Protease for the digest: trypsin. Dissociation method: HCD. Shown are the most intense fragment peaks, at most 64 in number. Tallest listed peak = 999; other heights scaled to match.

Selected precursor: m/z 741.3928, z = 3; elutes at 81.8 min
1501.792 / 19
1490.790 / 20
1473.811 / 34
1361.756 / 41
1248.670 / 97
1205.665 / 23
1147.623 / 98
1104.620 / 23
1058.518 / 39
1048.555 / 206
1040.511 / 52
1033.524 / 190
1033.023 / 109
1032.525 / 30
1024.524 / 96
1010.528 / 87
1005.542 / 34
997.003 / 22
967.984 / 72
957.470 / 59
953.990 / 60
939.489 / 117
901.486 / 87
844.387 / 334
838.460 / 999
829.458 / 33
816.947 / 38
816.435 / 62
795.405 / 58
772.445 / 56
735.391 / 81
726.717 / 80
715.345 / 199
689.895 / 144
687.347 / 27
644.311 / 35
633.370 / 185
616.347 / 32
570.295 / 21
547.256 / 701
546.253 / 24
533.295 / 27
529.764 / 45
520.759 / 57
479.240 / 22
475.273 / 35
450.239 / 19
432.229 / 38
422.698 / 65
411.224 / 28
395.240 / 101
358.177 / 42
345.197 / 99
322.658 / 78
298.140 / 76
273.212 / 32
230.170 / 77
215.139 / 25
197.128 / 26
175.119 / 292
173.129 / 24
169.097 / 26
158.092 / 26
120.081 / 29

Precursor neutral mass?
Using (m/z − 1.00728) × 3, the mass is 2221.157 Da.

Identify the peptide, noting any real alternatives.
(+229.16)-DSDPAELTVFERPTFLR, near certain, 99%

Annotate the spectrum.
y14++: 838.460
b3: 547.256
b6: 844.387
y1: 175.119
y8-NH3: 1048.555
b5: 715.345
y5: 633.370
y11++: 689.895
y16++: 939.489
y6++: 395.240
b1: 345.197
y9-NH3: 1147.623
y10-NH3: 1248.670
b16++: 1024.524
y7-NH3: 901.486
parent-H2O+++: 735.391
cleaved tag: 230.170
internal-PAE: 298.140
b15++: 967.984
b7: 957.470
b12++: 795.405
y6-NH3: 772.445
b8-H2O: 1040.511
y11-NH3: 1361.756
b8: 1058.518
b2: 432.229
b4: 644.311
y14-H2O++: 829.458
y5-NH3: 616.347
imm. F: 120.081
internal-PAEL: 411.224
y8++: 533.295
a5: 687.347
internal-PA: 169.097
y1-NH3: 158.092
internal-LT-H2O: 197.128
internal-LT: 215.139
y12-NH3: 1490.790

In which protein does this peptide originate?
Roundabout homolog 2 (ROBO2, Q9HCK4, Homo sapiens), residues 213 to 229 (shared; other genes: 1).

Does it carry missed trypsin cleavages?
There are none.

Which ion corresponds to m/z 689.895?
The m/z 689.895 peak is y11++, meaning the last 11 residues (LTVFERPTFLR), charge 2+.

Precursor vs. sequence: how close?
The theoretical value, m/z 741.3933, yields a relative error of -0.7 ppm.